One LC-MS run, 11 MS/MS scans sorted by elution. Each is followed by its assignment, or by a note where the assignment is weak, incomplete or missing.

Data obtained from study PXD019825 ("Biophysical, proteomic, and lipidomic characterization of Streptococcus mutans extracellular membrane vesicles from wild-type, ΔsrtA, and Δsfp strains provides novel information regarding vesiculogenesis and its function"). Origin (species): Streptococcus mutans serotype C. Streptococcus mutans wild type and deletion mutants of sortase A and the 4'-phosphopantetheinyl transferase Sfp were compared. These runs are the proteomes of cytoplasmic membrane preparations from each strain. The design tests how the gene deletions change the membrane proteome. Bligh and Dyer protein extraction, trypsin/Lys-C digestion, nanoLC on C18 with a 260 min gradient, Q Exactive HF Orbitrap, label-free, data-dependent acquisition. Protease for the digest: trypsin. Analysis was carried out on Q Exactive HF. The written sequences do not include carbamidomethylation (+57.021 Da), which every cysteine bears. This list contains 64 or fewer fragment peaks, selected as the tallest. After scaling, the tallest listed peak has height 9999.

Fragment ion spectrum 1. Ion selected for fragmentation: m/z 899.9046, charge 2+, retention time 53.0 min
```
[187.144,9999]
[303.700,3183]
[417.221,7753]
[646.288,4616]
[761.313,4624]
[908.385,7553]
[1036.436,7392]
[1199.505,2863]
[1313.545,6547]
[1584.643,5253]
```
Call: TIN(+0.98)GVNYQFDNDGNAR 0.90
Mods: deamidation on N3; Chemical formula: C75H111N23O29; Error: +1.6 ppm
Interpreted peaks: 187.144: a2 | 417.221: y4 | 646.288: y6 | 761.313: y7 | 908.385: y8 | 1036.436: y9 | 1199.505: y10 | 1313.545: y11 | 1584.643: y14

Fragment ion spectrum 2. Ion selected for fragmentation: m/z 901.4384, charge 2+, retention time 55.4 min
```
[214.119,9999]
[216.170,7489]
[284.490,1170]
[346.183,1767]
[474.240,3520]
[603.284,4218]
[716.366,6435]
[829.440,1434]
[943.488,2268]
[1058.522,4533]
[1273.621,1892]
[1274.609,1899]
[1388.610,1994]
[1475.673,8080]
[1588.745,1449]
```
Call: VNISDSQN(+0.98)NILEQGNR 0.90; else VNISDSQNN(+0.98)ILEQGNR 0.05
Too few site-determining ions to place the modification firmly.
Mods: deamidation on N8; Chemical formula: C72H120N24O30; Error: +1.1 ppm; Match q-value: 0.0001
Interpreted peaks under the best match: 214.119: b2 | 346.183: y3 | 474.240: y4 | 603.284: y5 | 716.366: y6 | 829.440: y7 | 943.488: y8 | 1058.522: y9 | 1273.621: y11 | 1475.673: y13 | 1588.745: y14

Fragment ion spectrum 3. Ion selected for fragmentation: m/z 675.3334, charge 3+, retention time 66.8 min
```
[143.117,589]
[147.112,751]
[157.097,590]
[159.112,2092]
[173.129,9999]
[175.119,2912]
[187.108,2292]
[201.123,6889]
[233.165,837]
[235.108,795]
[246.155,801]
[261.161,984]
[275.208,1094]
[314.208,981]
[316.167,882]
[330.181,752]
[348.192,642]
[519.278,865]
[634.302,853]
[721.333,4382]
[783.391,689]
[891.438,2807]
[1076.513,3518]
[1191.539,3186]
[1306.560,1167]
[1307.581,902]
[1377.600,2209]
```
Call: SLIFSVADN(+0.98)GQGISDEDKK 0.95
Mods: deamidation on N9; Chemical formula: C86H138N22O34; Error: +1.9 ppm; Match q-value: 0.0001
Interpreted peaks: 147.112: y1 | 173.129: a2 | 187.108: y3-NH3^2 | 201.123: b2 | 233.165: int. IF-CO | 235.108: int. FS | 261.161: int. IF | 275.208: y2 | 314.208: b3 | 330.181: int. IFS-H2O | 348.192: int. IFS | 519.278: y4 | 634.302: y5 | 721.333: y6 | 891.438: y8 | 1076.513: y10 | 1191.539: y11 | 1306.560: y12 | 1377.600: y13

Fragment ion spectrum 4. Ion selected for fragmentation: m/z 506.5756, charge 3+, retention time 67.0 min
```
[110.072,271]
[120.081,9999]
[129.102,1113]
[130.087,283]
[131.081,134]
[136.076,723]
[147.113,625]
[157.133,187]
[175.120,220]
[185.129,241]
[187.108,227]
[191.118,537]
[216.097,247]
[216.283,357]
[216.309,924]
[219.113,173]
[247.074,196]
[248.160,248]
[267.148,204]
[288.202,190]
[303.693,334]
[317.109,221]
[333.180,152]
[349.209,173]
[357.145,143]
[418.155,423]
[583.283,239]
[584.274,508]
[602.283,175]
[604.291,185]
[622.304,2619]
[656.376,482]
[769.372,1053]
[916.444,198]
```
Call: TNSDLAFFN(+0.98)GTTTK 0.95
Mods: deamidation on N9; Chemical formula: C66H100N16O25; Error: +0.3 ppm; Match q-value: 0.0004
Interpreted peaks: 120.081: imm. F | 129.102: y1-H2O | 130.087: y1-NH3 | 147.113: y1 | 157.133: int. LA-CO | 185.129: int. LA | 191.118: int. AF-CO | 216.097: b2 | 219.113: int. AF | 248.160: y2 | 317.109: int. NSD | 349.209: y3 | 418.155: b4 | 584.274: b6-H2O | 602.283: b6 | 604.291: y6-H2O | 622.304: y6 | 769.372: y7 | 916.444: y8

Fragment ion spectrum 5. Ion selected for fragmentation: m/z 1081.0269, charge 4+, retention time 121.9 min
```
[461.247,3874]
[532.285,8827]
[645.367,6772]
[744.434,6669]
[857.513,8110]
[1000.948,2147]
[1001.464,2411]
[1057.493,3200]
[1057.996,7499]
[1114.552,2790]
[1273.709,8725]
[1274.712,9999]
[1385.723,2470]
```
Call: RGAGM(+15.99)GGGNDEREQTLNQLLIEMDGFEGNENIIVIAATNR at M+2 0.20; else RGAGM(+15.99)GGGNDEREQTLNQLLIEMDGFEGN(+0.98)ENIIVIAATNR at M+1 0.15; else RGAGM(+15.99)GGGNDEREQTLN(+0.98)QLLIEMDGFEGNENIIVIAATNR at M+1 0.05; else RGAGM(+15.99)GGGN(+0.98)DEREQTLNQLLIEMDGFEGNENIIVIAATNR at M+1 0.05
A deamidated peptide is hard to tell from a heavier isotope of the unmodified one.
Interpreted peaks under the best match: 461.247: y4 | 532.285: y5 | 645.367: y6 | 744.434: y7 | 857.513: y8 | 1000.948: b19^2 | 1057.493: b20^2 | 1057.996: b20^2 isotope | 1385.723: y25-NH3^2

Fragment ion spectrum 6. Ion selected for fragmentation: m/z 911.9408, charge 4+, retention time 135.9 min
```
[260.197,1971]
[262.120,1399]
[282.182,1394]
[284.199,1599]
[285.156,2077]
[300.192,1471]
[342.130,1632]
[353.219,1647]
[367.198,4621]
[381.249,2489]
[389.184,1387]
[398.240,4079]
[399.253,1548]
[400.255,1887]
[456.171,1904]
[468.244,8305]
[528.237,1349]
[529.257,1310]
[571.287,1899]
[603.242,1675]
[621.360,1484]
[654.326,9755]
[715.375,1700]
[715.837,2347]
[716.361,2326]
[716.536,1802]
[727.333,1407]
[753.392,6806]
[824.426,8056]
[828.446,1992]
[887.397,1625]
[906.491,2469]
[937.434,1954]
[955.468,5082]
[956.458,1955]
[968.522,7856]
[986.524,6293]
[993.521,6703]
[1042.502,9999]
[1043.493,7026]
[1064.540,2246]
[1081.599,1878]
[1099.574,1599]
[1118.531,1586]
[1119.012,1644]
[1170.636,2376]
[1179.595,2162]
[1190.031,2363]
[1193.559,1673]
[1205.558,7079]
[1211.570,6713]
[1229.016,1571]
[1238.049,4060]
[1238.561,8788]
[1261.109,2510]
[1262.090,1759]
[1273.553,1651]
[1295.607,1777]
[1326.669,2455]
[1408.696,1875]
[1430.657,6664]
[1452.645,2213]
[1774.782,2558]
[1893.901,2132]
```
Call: LGINPYGLGTIAPDENFVGYTPQYSMAVWTGYK plus a sodium ion in place of a proton (+21.982 Da), site not determined 0.90
Interpreted peaks: 262.120: int. NF | 282.182: int. IAP | 284.199: b3 | 285.156: int. GIN | 367.198: y3 | 389.184: int. PQY | 398.240: b4 | 468.244: y4 | 654.326: y5 | 715.375: b7 | 715.837: y12^2 | 753.392: y6 | 824.426: y7 | 828.446: b8 | 955.468: y8 | 968.522: b10-H2O | 986.524: b10 | 1042.502: y9 | 1081.599: b11-H2O | 1170.636: b12 | 1205.558: y10 | 1238.049: y21^2 | 1238.561: y21^2 isotope | 1273.553: y22^2 | 1430.657: y12 | 1893.901: b18

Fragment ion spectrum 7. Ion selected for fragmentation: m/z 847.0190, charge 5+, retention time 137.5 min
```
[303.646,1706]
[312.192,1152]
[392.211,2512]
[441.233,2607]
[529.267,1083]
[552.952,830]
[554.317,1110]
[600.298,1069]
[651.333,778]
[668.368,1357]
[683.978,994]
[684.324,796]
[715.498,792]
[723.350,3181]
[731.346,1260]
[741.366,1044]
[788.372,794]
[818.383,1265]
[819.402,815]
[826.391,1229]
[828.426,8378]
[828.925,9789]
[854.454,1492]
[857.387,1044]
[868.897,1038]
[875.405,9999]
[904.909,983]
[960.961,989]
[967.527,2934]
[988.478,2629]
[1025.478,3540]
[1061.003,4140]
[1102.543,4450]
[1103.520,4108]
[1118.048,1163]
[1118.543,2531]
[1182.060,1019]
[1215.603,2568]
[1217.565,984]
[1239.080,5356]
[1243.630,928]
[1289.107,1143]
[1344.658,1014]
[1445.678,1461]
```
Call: FGNTHALILFETPQEALEAIEGGVPITELNIGSMAHSTGK with a calcium ion in place of two protons (+37.947 Da) (unlocalised) 0.90
Interpreted peaks: 312.192: int. PIT | 392.211: y4 | 441.233: int. PITE | 529.267: y5 | 554.317: int. PITEL | 600.298: y6 | 723.350: y14^2 | 731.346: y7 | 741.366: b7 | 818.383: y8 | 819.402: y16-H2O^2 | 828.426: y16^2 | 828.925: y16^2 isotope | 854.454: b8 | 857.387: y9-H2O | 868.897: b15^2 | 875.405: y9 | 960.961: b17^2 | 967.527: b9 | 988.478: y10 | 1025.478: b18^2 | 1061.003: b19^2 | 1102.543: y11 | 1182.060: b21^2 | 1215.603: y12 | 1239.080: b23^2 | 1243.630: b11 | 1344.658: y13 | 1445.678: y14

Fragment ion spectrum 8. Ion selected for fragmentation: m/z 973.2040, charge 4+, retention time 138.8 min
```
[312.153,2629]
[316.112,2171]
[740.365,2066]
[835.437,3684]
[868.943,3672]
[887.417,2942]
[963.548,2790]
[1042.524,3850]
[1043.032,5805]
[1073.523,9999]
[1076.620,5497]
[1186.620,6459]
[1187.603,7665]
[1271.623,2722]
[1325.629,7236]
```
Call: SFDEASTMYDSLNSGSIYALMDDEAVLKYAIQQGR at M+1 0.60
Interpreted peaks: 316.112: int. DEA | 835.437: y7 | 868.943: y15^2 | 963.548: y8 | 1042.524: y18^2 | 1043.032: y18^2 isotope | 1076.620: y9 | 1271.623: y23^2

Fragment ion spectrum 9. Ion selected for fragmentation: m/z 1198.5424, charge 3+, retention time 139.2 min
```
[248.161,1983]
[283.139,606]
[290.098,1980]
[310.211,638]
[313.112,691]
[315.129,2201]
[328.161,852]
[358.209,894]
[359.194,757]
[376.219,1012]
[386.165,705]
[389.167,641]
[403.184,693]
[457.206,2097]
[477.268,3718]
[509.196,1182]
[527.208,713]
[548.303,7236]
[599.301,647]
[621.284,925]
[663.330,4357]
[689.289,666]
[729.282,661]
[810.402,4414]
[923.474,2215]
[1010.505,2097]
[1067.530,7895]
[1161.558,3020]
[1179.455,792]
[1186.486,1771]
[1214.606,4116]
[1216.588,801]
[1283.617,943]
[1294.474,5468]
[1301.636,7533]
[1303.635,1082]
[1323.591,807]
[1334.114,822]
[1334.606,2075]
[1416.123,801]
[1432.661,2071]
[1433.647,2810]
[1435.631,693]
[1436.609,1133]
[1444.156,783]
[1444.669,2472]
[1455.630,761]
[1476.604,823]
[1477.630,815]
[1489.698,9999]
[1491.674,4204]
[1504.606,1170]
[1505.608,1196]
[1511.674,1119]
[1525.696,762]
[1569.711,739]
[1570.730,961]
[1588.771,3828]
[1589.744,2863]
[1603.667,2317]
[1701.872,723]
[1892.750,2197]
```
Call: AAANESYGYTEDPIVSSDIVGMSFGSLFDATQTK, carrying a sodium ion in place of a proton (+21.982 Da) at an undetermined site 0.90
Interpreted peaks: 248.161: y2 | 290.098: int. SSD | 310.211: int. PIV | 315.129: int. ANE | 328.161: b4 | 358.209: y3-H2O | 359.194: y3-NH3 | 376.219: y3 | 386.165: int. AANE | 389.167: int. VSSD | 403.184: int. SSDI | 457.206: b5 | 477.268: y4 | 527.208: b6-NH3 | 548.303: y5 | 599.301: y11-NH3^2 | 663.330: y6 | 689.289: b7-H2O | 810.402: y7 | 923.474: y8 | 1010.505: y9 | 1067.530: y10 | 1179.455: b11 | 1214.606: y11 | 1283.617: y24^2 | 1294.474: b12 | 1301.636: y12 | 1334.114: y25^2 | 1334.606: y25^2 isotope | 1432.661: y13 | 1435.631: y27-NH3^2 | 1444.156: y27^2 | 1444.669: y27^2 isotope | 1489.698: y14 | 1504.606: b14 | 1505.608: b14 isotope | 1525.696: y28^2 | 1570.730: y15-H2O | 1588.771: y15 | 1603.667: b15 | 1701.872: y16 | 1892.750: b18

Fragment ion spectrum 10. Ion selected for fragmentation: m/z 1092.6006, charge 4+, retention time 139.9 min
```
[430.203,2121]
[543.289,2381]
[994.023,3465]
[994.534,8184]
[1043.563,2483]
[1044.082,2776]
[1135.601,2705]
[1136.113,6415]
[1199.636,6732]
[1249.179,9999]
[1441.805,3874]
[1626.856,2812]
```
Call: TAAFGLPTLNKIDVTNNVVQALVIAPTRELAVQSQEELFR at M+1 0.55
Interpreted peaks: 430.203: b5-H2O | 543.289: b6-H2O | 994.023: y17^2 | 1043.563: y18^2 | 1135.601: y20^2 | 1199.636: y21^2 | 1249.179: y22^2 | 1441.805: b14 | 1626.856: y29^2

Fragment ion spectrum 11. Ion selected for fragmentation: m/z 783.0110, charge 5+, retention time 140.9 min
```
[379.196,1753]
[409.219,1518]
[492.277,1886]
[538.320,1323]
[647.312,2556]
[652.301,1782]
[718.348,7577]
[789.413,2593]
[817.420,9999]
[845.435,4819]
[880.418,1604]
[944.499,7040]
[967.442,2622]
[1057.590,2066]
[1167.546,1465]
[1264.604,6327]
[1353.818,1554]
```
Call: VRD(+14.02)FDAVPLLVDIFDQGKLVYTQPSLSDIQDYAR 0.15; else VRDFD(+14.02)AVPLLVDIFDQGKLVYTQPSLSDIQDYAR 0.15; else VR(+14.02)DFDAVPLLVDIFDQGKLVYTQPSLSDIQDYAR 0.05
Too few site-determining ions to place the modification firmly.
Interpreted peaks under the best match: 409.219: y3 | 538.320: int. PLLVD | 647.312: b5 | 652.301: y5 | 718.348: b6 | 817.420: b7 | 880.418: y7 | 944.499: b25^3 | 967.442: y8 | 1167.546: y10 | 1264.604: y11